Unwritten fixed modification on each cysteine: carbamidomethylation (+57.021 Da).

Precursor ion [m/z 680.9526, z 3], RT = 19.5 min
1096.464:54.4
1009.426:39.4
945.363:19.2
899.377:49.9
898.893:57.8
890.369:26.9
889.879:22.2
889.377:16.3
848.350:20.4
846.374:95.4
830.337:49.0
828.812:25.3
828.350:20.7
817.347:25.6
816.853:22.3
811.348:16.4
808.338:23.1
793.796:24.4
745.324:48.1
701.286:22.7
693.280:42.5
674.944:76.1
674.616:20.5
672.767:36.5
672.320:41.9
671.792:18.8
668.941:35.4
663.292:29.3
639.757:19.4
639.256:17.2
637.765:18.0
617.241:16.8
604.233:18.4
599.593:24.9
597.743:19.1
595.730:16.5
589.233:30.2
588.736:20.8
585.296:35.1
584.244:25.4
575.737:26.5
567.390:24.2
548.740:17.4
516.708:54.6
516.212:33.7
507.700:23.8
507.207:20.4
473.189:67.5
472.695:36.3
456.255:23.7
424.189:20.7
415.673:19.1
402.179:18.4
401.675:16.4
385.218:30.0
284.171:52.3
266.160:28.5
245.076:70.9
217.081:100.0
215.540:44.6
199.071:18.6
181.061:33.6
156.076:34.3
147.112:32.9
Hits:
* DEYERHN(deam)SYTCEATHK: strong, 90%
* DEYERHNSYTCEATHK isolated at M+1: very weak, 5%
Deamidation and a 13C precursor both add about 1 Da.
Mods: deamidation on N7 | Monoisotopic mass: 2039.8279 Da | Precursor error: +3.9 ppm | Cleavages seen: 13 of 15 | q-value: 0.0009 | Precursor neutral mass: 2039.836 Da
Annotation for the first candidate: y1 (147.112); a2 (217.081); b2 (245.076); y2-H2O (266.160); y2 (284.171); y3 (385.218); b6++ (415.673); y4 (456.255); b7++ (473.189); b8-H2O++ (507.700); b8++ (516.708); y9++ (548.740); y5 (585.296); b9-H2O++ (589.233); y10-NH3++ (597.743); y14+++ (599.593); b10-H2O++ (639.757); p-H2O+++ (674.944); b5 (693.280); y6 (745.324); y13-H2O++ (808.338); y13++ (817.347); b13++ (828.812); b6 (830.337); y7 (846.374); y14-H2O++ (889.879); y14-NH3++ (890.369); y14++ (898.893); b7 (945.363); y8 (1009.426); y9 (1096.464)

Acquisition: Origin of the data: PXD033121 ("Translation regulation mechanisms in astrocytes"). The sample is from Mus musculus. enzyme=trypsin. For these measurements the instrument was Q Exactive HF and fragmentation was done by HCD.